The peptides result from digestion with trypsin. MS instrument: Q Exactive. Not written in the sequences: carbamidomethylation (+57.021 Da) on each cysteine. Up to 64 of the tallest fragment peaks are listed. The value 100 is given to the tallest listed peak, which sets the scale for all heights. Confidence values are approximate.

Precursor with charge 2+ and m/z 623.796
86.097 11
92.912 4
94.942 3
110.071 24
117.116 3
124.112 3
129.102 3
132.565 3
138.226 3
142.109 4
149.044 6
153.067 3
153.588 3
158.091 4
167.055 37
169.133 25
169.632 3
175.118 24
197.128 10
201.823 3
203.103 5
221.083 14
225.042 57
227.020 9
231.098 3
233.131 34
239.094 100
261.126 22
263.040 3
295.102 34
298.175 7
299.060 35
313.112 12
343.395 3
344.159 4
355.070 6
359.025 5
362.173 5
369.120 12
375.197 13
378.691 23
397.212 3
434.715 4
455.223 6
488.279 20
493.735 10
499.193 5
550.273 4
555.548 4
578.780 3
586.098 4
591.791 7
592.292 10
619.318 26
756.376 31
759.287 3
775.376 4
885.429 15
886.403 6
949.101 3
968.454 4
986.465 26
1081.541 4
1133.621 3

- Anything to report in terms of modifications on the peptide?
  The answer is yes: oxidation on M1.

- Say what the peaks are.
  a2: 233.131
y6: 756.376
y5: 619.318
y8: 986.465
y1: 175.118
imm H: 110.071
y6++: 378.691
b2: 261.126
y4: 488.279
y7: 885.429
y3: 375.197
imm L/I: 86.097
b2-CH4SO: 197.128
y8++: 493.735
b3-CH4SO: 298.175
b3: 362.173
int TEHM: 499.193
y9++: 550.273
y8-H2O: 968.454
b3-H2O: 344.159
y9-H2O: 1081.541
y1-NH3: 158.091

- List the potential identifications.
  1. M[Oxidation]LTEHMIAER - 99%

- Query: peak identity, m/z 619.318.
  m/z: 619.318 | Ion: y5 | Description: the last 5 residues (MIAER), charge 1+

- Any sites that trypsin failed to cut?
  There are none.